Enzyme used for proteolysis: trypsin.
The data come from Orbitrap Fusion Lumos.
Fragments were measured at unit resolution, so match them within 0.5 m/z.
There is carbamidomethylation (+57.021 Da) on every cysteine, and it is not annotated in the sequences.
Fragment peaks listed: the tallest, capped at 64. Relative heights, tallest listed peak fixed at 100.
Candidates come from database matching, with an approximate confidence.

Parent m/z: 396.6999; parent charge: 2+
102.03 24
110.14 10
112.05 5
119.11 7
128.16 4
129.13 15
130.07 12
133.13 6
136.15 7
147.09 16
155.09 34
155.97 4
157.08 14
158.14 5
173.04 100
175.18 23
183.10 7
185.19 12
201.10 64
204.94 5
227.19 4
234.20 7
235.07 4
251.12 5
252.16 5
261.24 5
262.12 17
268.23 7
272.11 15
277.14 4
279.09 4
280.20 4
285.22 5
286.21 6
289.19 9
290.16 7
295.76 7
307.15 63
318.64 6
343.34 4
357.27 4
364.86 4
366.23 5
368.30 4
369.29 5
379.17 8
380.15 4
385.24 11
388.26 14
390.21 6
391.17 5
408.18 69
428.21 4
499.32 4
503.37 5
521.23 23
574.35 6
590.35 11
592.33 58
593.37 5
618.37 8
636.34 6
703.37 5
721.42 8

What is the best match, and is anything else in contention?
AEALTCK (prob. 0.99)

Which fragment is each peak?
147.09 is y1 | 307.15 is y2 | 408.18 is y3 | 521.23 is y4 | 592.33 is y5 | 721.42 is y6 | 201.10 is b2 | 272.11 is b3 | 385.24 is b4 | 129.13 is y1-H2O | 289.19 is y2-H2O | 390.21 is y3-H2O | 503.37 is y4-H2O | 574.35 is y5-H2O | 703.37 is y6-H2O | 183.10 is b2-H2O | 173.04 is a2 | 357.27 is a4 | 593.37 is y5 M+1

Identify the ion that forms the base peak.
The ion observed at m/z 173.04 is a2. It represents the first 2 residues (AE), charge 1+, minus CO.